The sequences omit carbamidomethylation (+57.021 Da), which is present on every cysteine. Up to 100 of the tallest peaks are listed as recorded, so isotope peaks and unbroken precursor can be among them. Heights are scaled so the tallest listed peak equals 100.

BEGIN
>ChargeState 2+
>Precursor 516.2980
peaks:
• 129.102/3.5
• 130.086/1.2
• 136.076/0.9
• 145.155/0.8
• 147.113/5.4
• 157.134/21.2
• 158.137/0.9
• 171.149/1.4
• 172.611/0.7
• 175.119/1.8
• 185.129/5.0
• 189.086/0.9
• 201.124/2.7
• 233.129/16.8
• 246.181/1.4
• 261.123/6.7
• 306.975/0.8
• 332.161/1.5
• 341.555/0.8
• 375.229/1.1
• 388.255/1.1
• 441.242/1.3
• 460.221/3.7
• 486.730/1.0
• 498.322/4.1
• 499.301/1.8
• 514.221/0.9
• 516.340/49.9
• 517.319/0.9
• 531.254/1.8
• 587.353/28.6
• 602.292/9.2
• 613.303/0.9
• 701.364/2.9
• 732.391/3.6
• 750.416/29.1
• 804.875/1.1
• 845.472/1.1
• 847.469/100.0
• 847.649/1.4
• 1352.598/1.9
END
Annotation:
y1-H2O	129.10
y1-NH3	130.09
Y immonium	136.08
y1	147.11
a2	157.13
a2 iso1	158.14
b2	185.13
PY-CO internal	233.13
y2	246.18
PY internal	261.12
PYA internal	332.16
y4	388.26
PYAQ internal	460.22
PYAQA internal	531.25
y6	587.35
PYAQAA internal	602.29
y7	750.42
y8	847.47
Assignment: ALPYAQAAVK
ID confidence: 99%
Other contenders: none
PTMs: none
Formula: C48H78N12O13
Precursor error: +0.3 ppm
Explained intensity: 74%
Bond coverage: 6 of 9
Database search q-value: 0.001
Species: Trichoplusia ni
Residues whose order the peaks leave open: A1-L2, A5-Q6

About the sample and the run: The study covers Spodoptera frugiperda and Trichoplusia ni. Conditions of this sample: strain: High Five; material: cells; extract: tryptic peptides, high pH reversed-phase prefractionated; method: MaxQuant Andromeda peak list, HCD FTMS. Digestion enzyme: trypsin. The software merged each recognised isotope cluster into one peak at charge 1.